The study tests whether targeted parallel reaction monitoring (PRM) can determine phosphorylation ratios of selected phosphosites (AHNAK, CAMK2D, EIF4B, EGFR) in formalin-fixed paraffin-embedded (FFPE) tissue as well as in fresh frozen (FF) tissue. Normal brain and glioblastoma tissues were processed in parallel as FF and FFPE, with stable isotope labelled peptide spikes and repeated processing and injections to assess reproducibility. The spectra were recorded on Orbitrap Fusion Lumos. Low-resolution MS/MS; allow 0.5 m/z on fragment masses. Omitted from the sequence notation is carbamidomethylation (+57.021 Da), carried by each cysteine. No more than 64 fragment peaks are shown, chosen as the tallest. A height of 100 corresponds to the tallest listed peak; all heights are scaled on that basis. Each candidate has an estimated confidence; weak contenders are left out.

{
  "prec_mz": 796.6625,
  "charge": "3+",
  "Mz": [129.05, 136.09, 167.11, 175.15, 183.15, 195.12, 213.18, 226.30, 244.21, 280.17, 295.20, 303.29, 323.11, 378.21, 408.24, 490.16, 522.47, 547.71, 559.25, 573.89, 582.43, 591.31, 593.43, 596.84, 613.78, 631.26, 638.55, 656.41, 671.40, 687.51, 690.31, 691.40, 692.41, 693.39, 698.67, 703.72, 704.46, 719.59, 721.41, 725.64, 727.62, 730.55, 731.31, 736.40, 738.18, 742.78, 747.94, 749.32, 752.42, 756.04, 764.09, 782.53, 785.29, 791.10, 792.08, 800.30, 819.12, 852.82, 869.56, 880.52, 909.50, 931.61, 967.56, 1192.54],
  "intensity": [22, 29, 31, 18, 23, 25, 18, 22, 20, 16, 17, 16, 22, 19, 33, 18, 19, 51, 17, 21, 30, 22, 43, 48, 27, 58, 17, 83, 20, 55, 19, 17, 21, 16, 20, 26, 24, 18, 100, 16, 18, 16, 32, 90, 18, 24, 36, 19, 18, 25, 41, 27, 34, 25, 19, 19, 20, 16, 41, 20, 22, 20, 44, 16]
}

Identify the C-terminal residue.
Arginine (R).

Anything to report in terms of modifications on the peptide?
Yes. Modification list: phosphorylation on S2, phosphorylation on S10 and phosphorylation on S15.

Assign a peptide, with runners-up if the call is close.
{"LS(+79.97)PQGQQPLS(+79.97)PQSGS(+79.97)PQQQR": "secure"}

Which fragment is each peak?
175.15	y1
303.29	y2
559.25	y4
656.41	y5
880.52	y7
967.56	y8
1192.54	y10
596.84	y10++
785.29	y13++
378.21	b3
782.53	y7-H3PO4
869.56	y8-H3PO4
631.26	y11-H3PO4++
183.15	b2-H3PO4
408.24	b4-H3PO4
593.43	b6-H3PO4
721.41	b7-H3PO4
931.61	b9-H3PO4
280.17	b3-H3PO4 or y4++
736.40	y13-H3PO4++ or y12++
764.09	precursor-H3PO4+++